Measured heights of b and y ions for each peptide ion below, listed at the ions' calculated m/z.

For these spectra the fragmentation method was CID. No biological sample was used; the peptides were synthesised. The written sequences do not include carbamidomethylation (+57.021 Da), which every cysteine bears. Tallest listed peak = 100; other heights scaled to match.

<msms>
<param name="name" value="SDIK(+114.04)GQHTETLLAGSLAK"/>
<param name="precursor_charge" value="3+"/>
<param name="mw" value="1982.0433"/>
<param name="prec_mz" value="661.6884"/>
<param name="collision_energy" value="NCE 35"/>
<mz_values>203.066 218.150 316.150 330.208 331.234 372.188 386.750 418.266 437.274 440.717 475.287 491.241 501.795 546.325 552.319 555.762 558.288 606.286 615.310 620.848 684.878 713.388 719.370 743.368 754.889 772.493 783.400 826.916 834.457 873.540 880.427 883.458 890.999 918.976 948.513 981.475 1002.583 1103.631 1110.517</mz_values>
<intensity_values>2.0 2.0 6.0 1.0 3.0 2.0 2.0 6.0 2.0 4.0 38.0 8.0 2.0 64.0 2.0 24.0 26.0 24.0 5.0 15.0 3.0 100.0 49.0 6.0 45.0 21.0 6.0 5.0 52.0 29.0 8.0 3.0 14.0 10.0 2.0 1.0 9.0 6.0 4.0</intensity_values>
<annotation>"b2" "y2" "b3" "y7^2" "y3" "b6^2" "y8^2" "y4" "y9^2" "b7^2" "y5" "b8^2" "y10^2" "y6" "y11^2" "b9^2" "b4" "b10^2" "b5" "y12^2" "y13^2" "y14^2" "b12^2" "b6" "b13^2" "y8" "b14^2" "b15^2" "y15^2" "y9" "b7" "b16^2" "y16^2" "b17^2" "y17^2" "b8" "y10" "y11" "b9"</annotation>
</msms>

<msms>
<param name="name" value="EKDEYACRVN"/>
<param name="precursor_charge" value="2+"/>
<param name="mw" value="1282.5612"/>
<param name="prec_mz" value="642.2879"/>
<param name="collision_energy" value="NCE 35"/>
<mz_values>258.145 373.172 388.230 456.206 502.214 513.719 526.727 548.261 576.261 577.767 619.298 736.315 782.361 896.345 911.404 1026.431 1052.447 1151.515</mz_values>
<intensity_values>5.6 7.4 14.8 1.9 5.6 7.4 18.5 44.4 62.9 27.8 100.0 1.9 42.6 24.1 20.4 50.0 5.6 3.7</intensity_values>
<annotation>"b2" "b3" "y3" "y7^2" "b4" "y8^2" "b8^2" "y4" "b9^2" "y9^2" "y5" "b6" "y6" "b7" "y7" "y8" "b8" "b9"</annotation>
</msms>

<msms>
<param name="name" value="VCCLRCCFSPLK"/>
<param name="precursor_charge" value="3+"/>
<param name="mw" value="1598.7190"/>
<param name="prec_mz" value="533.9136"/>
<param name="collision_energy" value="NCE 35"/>
<mz_values>260.106 345.165 357.250 420.137 444.282 505.195 591.350 670.772 689.322 727.314 751.381 911.411</mz_values>
<intensity_values>6.0 2.0 1.0 2.0 1.0 4.0 13.0 100.0 2.0 2.0 55.0 1.0</intensity_values>
<annotation>"b2" "b5^2" "y3" "b3" "y4" "b7^2" "y5" "b10^2" "b5" "b11^2" "y6" "y7"</annotation>
</msms>

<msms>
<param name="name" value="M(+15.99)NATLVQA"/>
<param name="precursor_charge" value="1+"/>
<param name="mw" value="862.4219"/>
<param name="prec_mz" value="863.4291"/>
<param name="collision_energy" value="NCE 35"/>
<mz_values>262.086 333.123 430.266 434.170 531.314 547.254 602.351 646.323 774.381</mz_values>
<intensity_values>2.0 5.0 2.0 7.0 7.0 37.0 3.0 100.0 65.0</intensity_values>
<annotation>"b2" "b3" "y4" "b4" "y5" "b5" "y6" "b6" "b7"</annotation>
</msms>

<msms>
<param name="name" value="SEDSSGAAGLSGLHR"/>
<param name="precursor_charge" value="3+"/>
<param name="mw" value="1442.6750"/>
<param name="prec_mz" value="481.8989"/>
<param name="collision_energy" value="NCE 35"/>
<mz_values>175.119 217.082 285.161 312.178 332.109 370.214 405.733 419.141 425.262 441.251 469.762 513.278 556.794 569.315 614.307 635.289 678.829</mz_values>
<intensity_values>1.0 18.0 1.0 1.0 5.0 1.0 2.0 3.0 1.0 2.0 22.0 9.0 19.0 4.0 100.0 1.0 3.0</intensity_values>
<annotation>"y1" "b2" "y5^2" "y2" "b3" "y7^2" "y8^2" "b4" "y3" "y9^2" "y10^2" "y11^2" "y12^2" "y5" "y13^2" "b14^2" "y14^2"</annotation>
</msms>